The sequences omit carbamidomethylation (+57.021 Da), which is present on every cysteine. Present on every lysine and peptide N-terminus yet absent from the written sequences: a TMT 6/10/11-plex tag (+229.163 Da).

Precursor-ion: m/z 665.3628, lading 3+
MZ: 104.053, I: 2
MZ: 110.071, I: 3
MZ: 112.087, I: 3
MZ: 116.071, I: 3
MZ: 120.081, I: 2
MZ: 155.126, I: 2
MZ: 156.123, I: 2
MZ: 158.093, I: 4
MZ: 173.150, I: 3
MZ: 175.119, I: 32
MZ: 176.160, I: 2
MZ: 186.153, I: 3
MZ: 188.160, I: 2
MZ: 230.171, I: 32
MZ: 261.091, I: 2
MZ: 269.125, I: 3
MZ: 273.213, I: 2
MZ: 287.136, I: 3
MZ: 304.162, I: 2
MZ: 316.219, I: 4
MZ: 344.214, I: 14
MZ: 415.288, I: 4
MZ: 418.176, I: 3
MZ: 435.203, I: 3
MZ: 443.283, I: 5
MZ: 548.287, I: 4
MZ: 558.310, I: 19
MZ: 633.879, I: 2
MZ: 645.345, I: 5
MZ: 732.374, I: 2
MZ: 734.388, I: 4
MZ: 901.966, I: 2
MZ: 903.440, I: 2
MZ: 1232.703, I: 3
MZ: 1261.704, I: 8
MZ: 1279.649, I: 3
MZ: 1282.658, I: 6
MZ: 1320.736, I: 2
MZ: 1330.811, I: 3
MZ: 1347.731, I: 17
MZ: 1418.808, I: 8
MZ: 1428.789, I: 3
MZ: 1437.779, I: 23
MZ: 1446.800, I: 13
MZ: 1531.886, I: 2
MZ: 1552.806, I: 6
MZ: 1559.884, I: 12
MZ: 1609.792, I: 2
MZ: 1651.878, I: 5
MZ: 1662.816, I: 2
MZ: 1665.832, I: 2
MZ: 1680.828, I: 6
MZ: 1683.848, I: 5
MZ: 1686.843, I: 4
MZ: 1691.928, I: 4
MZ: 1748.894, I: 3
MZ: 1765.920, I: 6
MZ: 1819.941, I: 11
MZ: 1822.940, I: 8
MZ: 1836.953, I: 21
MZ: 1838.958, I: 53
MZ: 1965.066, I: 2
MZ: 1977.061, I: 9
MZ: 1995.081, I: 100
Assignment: NVDSSGNKSVLMER (99%)
Formula: C77[13C]8H146N22[15N]2O28S
Calculated monoisotopic mass: 1993.0668 Da
Cleavages seen: 12 of 13
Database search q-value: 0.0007
Organism: Homo sapiens
Order taken from the database: G6-N7
Assignments: y1 = 175.119 | y2 = 304.162 | y3 = 435.203 | y4 = 548.287 | y6 = 734.388 | b1 = 344.214 | b2 = 443.283 | b3 = 558.310 | b4 = 645.345 | b5 = 732.374 | b7 = 903.440 | b9 = 1347.731 | b10 = 1446.800 | b11 = 1559.884 | y1-NH3 = 158.093 | y2-NH3 = 287.136 | y3-NH3 = 418.176 | b10-H2O = 1428.789 | b13-NH3²⁺ = 901.966 | a1 = 316.219 | a2 = 415.288 | a10 = 1418.808 | a11 = 1531.886 | M immonium = 104.053 | R-NH3 immonium = 112.087 | intact tag = 230.171

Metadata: Taxonomy: Homo sapiens. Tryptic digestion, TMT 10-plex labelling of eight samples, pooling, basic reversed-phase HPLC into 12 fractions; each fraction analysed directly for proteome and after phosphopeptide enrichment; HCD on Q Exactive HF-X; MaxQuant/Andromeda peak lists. Sample conditions: strain: iPSC line with NKX2-1 GFP and SFTPC tdTomato reporters; material: iPSC-derived alveolar epithelial type 2 cells; genotype: doxycycline-inducible KRAS G12D in AAVS1; extract: whole proteome; tmt mix: doxycycline vs vehicle. The sample was digested using trypsin. Acquisition instrument: Q Exactive HF-X. Fragment peaks have been charge-reduced to 1+ wherever their charge could be determined.